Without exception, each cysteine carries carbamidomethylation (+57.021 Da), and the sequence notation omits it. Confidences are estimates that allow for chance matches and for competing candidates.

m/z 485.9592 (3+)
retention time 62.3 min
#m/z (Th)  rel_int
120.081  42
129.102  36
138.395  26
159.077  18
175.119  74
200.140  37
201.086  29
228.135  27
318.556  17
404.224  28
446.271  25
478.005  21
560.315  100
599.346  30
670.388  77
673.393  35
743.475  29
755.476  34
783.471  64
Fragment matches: y1 at 175.119; internal-IN-CO at 200.140; internal-IN at 228.135; y4 at 446.271; y5 at 560.315; b5 at 599.346; b6 at 670.388; y6 at 673.393; a7 at 755.476; b7 at 783.471
Candidate peptides:
1. RTELVALINTLGR [firm]
Mods: none | Elemental formula: C63H114N20O19 | Calculated mass: 1454.8569 Da | Precursor mass error: -0.8 ppm | Bond coverage: 6 of 12 | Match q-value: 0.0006 | From protein: Endoplasmic reticulum oxidoreductin-1 (ASPBRDRAFT_125833, A0A1L9UIX7) | Taxon: Aspergillus brasiliensis | Residues the ladder does not order: R1-V5, T10-G12

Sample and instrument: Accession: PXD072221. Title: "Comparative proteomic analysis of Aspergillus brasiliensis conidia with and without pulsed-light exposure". Material from Aspergillus brasiliensis CBS 101740 was analysed. Sample details: strain: CBS 101740; material: conidia; treatment: untreated control; dose: 0 J/cm2. The proteins underwent trypsin digestion. Acquisition instrument: Q Exactive HF.